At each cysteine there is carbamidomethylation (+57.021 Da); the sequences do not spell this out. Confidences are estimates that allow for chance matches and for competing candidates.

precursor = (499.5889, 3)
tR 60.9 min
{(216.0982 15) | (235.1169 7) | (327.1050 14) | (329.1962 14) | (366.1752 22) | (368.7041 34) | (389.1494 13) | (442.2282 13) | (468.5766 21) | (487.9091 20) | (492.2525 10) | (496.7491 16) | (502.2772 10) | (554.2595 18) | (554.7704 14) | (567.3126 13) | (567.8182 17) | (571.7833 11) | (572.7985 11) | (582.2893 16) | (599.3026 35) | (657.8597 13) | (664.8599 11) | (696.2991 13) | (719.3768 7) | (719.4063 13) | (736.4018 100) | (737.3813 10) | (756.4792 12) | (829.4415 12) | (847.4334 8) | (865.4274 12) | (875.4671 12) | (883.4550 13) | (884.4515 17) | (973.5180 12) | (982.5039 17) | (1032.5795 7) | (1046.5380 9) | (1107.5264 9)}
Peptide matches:
  DALTNVM(+15.99)PHVEVR (very likely, 90%)
Modified residues: oxidation on M7 | Elemental formula: C63H105N19O21S | Theoretical neutral mass: 1495.7453 Da | Mass error: -0.3 ppm | Intensity explained: 39% | Cleavages seen: 4 of 12 | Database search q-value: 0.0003 | Protein: Small ribosomal subunit protein uS7 (rpsG, A5FMY4) | Measured neutral mass: 1495.745 Da | Order not fixed by the main ion series: D1-L3, T4-N5, P8-R13
Annotation:
366.1752 internal HVE
368.7041 y6^2
442.2282 y7^2
599.3026 y10^2
719.3768 y6-NH3
736.4018 y6
865.4274 y7-H2O
883.4550 y7
982.5039 y8

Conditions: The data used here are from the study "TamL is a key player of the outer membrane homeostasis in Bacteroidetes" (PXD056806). The sample was prepared from Flavobacterium johnsoniae. Cleavage enzyme: trypsin. Note that the instrument was timsTOF Pro.